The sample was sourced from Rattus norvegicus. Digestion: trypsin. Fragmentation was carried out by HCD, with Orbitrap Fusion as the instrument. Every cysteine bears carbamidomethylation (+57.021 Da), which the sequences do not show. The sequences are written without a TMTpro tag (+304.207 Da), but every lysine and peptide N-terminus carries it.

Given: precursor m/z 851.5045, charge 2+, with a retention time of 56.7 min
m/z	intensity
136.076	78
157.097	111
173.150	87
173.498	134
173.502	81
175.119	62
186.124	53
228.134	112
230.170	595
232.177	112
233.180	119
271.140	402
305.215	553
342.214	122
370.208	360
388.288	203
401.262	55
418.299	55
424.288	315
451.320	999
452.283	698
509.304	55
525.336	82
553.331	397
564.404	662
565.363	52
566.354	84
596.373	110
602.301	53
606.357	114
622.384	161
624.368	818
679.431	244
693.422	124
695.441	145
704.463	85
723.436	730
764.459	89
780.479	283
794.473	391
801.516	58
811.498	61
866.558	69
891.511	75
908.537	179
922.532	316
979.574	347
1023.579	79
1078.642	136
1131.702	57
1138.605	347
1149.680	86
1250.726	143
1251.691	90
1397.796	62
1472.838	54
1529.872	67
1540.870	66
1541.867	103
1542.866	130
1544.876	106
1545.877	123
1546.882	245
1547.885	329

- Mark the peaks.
  y(1) (451.320), y(2) (564.404), y(3) (679.431), y(4) (780.479), y(5) (908.537), y(6) (979.574), y(7) (1078.642), y(8) (1149.680), y(9) (1250.726), b(1) (452.283), b(2) (553.331), b(3) (624.368), b(4) (723.436), b(5) (794.473), b(6) (922.532), b(7) (1023.579), b(8) (1138.605), b(9) (1251.691), y(5)-NH3 (891.511), b(3)-H2O (606.357), a(1) (424.288), a(2) (525.336), a(3) (596.373), a(4) (695.441), internal-AVAQ (370.208), whole tag (305.215)

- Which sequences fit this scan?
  {"FTAVAQTDLK": "very high"}

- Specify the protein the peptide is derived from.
  Serpin family E member 2 (Serpine2, G3V7Z4), residues 296 to 305.

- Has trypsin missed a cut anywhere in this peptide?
  None present.